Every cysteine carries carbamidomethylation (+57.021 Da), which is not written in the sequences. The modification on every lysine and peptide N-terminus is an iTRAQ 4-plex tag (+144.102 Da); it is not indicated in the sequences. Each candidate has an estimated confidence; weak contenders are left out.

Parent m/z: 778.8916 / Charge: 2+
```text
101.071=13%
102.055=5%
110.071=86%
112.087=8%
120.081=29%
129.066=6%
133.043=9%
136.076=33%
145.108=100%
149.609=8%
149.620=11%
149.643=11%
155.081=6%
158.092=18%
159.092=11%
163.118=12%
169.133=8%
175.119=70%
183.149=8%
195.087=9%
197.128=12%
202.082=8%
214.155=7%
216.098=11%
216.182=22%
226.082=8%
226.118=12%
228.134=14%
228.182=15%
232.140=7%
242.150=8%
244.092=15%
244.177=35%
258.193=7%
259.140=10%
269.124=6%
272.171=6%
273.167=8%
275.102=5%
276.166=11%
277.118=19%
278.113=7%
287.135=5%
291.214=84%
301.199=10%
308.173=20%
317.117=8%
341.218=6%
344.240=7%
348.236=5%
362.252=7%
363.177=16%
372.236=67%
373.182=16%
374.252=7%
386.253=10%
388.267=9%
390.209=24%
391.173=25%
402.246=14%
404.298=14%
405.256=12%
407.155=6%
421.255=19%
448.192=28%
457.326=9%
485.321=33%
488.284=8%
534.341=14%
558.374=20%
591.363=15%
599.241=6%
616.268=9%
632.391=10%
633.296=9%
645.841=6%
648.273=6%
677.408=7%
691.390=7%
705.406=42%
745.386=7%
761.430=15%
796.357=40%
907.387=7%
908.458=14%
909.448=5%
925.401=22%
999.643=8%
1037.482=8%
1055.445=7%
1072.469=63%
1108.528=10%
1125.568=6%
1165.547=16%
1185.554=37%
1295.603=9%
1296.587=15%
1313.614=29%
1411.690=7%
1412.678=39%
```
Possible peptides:
1. VQIFEYNENTR: confident
Modified residues: only the fixed ones; Calculated monoisotopic mass: 1555.7753 Da; Mass error: -4.2 ppm; Intensity explained: 46%; Cleavages seen: 9 of 10; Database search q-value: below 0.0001; Protein match: Nucleoporin SEH1 (Seh1l, Q8R2U0); Residues: 197-207; Organism: Mus musculus; Measured neutral mass: 1555.769 Da; Stretches of unproven order: N7-E8
Assignments:
145.11 → intact tag
175.12 → y1
372.24 → b2
1072.47 → y8
796.36 → y6
1185.55 → y9
244.18 → b1
485.32 → b3
136.08 → imm Y
120.08 → imm F
1313.61 → y10
390.21 → y3
925.40 → y7
216.18 → a1
158.09 → y1-17
373.18 → y3-17
1296.59 → y10-17
761.43 → b5
101.07 → imm Q
276.17 → y2
259.14 → y2-17
632.39 → b4
457.33 → a3
1295.60 → y10-18
633.30 → y5
616.27 → y5-17
112.09 → imm R-17
344.24 → a2
1055.45 → y8-17
907.39 → y7-18
407.16 → int. EYN
102.06 → imm E

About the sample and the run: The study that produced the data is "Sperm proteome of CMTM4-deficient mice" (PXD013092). The sample was prepared from Mus musculus. The sample: material: sperm; itraq mix: Cmtm4 knockout and wild type. Enzyme used for proteolysis: trypsin. Measured on Q Exactive.